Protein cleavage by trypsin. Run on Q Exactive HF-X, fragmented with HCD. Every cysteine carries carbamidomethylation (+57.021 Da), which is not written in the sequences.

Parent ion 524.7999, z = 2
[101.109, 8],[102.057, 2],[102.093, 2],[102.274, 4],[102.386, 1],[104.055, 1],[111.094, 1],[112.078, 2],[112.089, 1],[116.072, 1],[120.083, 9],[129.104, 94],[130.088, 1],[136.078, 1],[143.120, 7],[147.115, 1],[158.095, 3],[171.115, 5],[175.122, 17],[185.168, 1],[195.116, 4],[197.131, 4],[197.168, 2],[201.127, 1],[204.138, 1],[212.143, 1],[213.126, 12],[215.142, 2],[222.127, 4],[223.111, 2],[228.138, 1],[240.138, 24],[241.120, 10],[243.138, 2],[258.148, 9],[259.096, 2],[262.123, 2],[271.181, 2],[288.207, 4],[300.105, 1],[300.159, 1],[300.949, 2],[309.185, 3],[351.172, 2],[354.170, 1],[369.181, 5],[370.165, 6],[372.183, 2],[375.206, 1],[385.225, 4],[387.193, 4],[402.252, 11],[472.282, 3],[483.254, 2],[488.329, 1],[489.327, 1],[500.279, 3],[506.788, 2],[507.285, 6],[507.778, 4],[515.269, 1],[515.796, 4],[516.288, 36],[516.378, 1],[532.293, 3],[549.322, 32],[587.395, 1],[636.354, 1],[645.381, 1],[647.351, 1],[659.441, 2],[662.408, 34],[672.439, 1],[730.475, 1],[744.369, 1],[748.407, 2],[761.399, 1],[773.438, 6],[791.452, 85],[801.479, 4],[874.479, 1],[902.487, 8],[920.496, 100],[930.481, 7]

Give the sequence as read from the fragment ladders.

The precursor m/z of 524.7999 at charge 2+ translates to a neutral mass of 1047.585 Da.

y ladder (C-terminus first), start = water + proton (19.018):
y1 175.122: +156.104 = R
y2 288.207: +113.085 = L/I
y3 402.252: +114.045 = N
y4 549.322: +147.070 = F
y5 662.408: +113.086 = L/I
y6 791.452: +129.044 = E
y7 920.496: +129.044 = E
Step from the last y ion to MH+: 128.10 = K

The b ladder begins at 1.007 (a proton) and is read from the N-terminus:
b2 258.148: +257.141 = a gap (could be E + K, or R + T, in either order)
b3 387.193: +129.045 = E
b4 500.279: +113.086 = L/I
b5 647.351: +147.072 = F
b6 761.399: +114.048 = N
b7 874.479: +113.080 = L/I
Going from the last b ion to the whole peptide (MH+ minus water): 156.10 = R

The match is the peptide KEELFNLR. Its calculated mass is 1047.571 Da. The steps do not tell L from I, so the letters chosen there are not shown by the ladders.

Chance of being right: 99%
Labelled peaks:
a1 101.11
imm(E) 102.06
imm(R-NH3) 112.09
imm(F) 120.08
y1-NH3 158.10
y1 175.12
internal EL-CO 215.14
internal NL 228.14
b2-H2O 240.14
b2-NH3 241.12
internal EL 243.14
b2 258.15
internal EE 259.10
internal FN 262.12
y2-NH3 271.18
y2 288.21
internal EEL-H2O 354.17
b3-H2O 369.18
b3-NH3 370.17
internal EEL 372.18
internal LFN 375.21
y3-NH3 385.23
b3 387.19
y3 402.25
a4 472.28
b4-NH3 483.25
b4 500.28
p-H2O²⁺ 515.80
p-NH3²⁺ 516.29
y4-NH3 532.29
y4 549.32
y5-NH3 645.38
b5 647.35
y5 662.41
b6-NH3 744.37
b6 761.40
y6-H2O 773.44
y6 791.45
b7 874.48
y7-H2O 902.49
y7 920.50